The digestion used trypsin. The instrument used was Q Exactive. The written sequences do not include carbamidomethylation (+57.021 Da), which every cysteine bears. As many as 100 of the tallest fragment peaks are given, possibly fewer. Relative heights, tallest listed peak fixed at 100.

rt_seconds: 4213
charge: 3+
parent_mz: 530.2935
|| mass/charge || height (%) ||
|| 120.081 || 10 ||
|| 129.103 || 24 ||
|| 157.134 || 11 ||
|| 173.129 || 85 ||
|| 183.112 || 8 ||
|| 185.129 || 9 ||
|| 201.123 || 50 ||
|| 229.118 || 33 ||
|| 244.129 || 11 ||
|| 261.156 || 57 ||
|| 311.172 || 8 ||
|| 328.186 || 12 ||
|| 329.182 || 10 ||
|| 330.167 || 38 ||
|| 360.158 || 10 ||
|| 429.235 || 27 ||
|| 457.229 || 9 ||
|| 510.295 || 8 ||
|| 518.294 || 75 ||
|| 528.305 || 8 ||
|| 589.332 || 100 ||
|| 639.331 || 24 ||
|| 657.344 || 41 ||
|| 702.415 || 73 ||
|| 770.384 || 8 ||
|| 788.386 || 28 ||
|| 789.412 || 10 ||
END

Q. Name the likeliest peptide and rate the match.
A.
- TVEVVEMVLAGSINK (confident)

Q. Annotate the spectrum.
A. 261.156 y2, 518.294 y5, 589.332 y6, 702.415 y7, 201.123 b2, 330.167 b3, 429.235 b4, 528.305 b5, 657.344 b6, 788.386 b7, 129.103 y1-H2O, 244.129 y2-NH3, 183.112 b2-H2O, 510.295 b5-H2O, 639.331 b6-H2O, 173.129 a2, 157.134 int. LA-CO, 185.129 int. LA, 229.118 int. VE, 328.186 int. VEV, 329.182 int. LAGS, 360.158 int. VEM, 457.229 int. EVVE

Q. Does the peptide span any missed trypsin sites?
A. Zero missed sites.

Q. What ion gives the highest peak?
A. Ion: y6. m/z: 589.332. Corresponds to the last 6 residues (AGSINK), charge 1+.